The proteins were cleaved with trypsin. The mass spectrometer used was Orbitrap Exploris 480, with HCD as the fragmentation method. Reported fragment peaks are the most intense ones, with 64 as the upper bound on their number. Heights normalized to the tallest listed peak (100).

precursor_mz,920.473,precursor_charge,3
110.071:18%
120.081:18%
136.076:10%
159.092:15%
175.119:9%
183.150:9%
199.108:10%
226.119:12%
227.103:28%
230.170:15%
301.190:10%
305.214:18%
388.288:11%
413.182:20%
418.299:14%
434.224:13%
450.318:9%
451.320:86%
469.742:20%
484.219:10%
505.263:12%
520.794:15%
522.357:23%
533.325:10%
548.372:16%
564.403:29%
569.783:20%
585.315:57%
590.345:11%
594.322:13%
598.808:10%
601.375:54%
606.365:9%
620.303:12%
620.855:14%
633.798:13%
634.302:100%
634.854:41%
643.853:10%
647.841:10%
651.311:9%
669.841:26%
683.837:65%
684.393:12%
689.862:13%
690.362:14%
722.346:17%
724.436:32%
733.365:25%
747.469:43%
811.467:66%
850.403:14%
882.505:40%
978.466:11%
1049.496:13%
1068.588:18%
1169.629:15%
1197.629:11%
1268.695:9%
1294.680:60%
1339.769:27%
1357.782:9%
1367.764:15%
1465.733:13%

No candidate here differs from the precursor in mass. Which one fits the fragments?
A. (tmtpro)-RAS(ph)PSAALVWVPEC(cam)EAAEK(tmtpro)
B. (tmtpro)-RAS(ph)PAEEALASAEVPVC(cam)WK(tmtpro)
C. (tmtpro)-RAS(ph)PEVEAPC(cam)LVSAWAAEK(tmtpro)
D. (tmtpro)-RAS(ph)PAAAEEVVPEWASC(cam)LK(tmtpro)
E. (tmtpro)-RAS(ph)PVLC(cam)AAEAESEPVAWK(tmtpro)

D

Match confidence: 99%
Explained peaks:
| m/z | ion |
|---|---|
| 159.092 | immonium W |
| 199.108 | internal PE-CO |
| 227.103 | internal PE |
| 301.190 | b3-H3PO4(2+) |
| 305.214 | intact tag |
| 413.182 | internal PEW |
| 434.224 | b5(2+) |
| 451.320 | y1 |
| 469.742 | b6(2+) |
| 484.219 | internal PEWA |
| 505.263 | b7(2+) |
| 520.794 | b8-H3PO4(2+) |
| 564.403 | y2 |
| 569.783 | b8(2+) |
| 585.315 | b9-H3PO4(2+) |
| 601.375 | b3-H3PO4 |
| 634.302 | b9(2+) |
| 634.854 | b10-H3PO4(2+) |
| 647.841 | y8(2+) |
| 683.837 | b10(2+) |
| 684.393 | b11-H3PO4(2+) |
| 724.436 | y3 |
| 733.365 | b11(2+) |
| 811.467 | y4 |
| 850.403 | b5-NH3 |
| 882.505 | y5 |
| 1068.588 | y6 |
| 1169.629 | b9-H3PO4 |
| 1197.629 | y7 |
| 1268.695 | b10-H3PO4 |
| 1294.680 | y8 |
| 1367.764 | b11-H3PO4 |
| 1465.733 | b11 |